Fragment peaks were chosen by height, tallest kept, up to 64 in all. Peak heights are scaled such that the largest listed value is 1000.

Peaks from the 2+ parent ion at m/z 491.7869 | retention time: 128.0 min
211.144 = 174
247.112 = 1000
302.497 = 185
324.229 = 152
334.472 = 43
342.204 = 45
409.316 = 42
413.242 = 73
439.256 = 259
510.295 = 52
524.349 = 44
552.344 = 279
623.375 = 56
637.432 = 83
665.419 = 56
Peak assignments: 247.112 -> y2; 552.344 -> b5; 439.256 -> int. PIID; 211.144 -> b2; 324.229 -> b3; 637.432 -> a6; 413.242 -> int. IDIA; 623.375 -> int. PIIDIA; 665.419 -> b6; 342.204 -> int. IID; 524.349 -> a5
Call: LPIIDIAPM, 0.99
Mods: none
Precursor error: +2.4 ppm
Bond coverage: 5 of 8
Source protein: Collagen alpha-1(II) chain (COL2A1, P02458)
Taxon: Homo sapiens
Measured neutral mass: 981.559 Da
Order not shown by the fragments: L1-P2, I4-D5, P8-M9

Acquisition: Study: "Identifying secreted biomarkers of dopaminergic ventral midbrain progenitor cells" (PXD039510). The origin of the sample is Homo sapiens. Experimental condition: method: label-free LC-MS/MS, Q Exactive HF-X. Digestion protease: trypsin. Fragmented using HCD.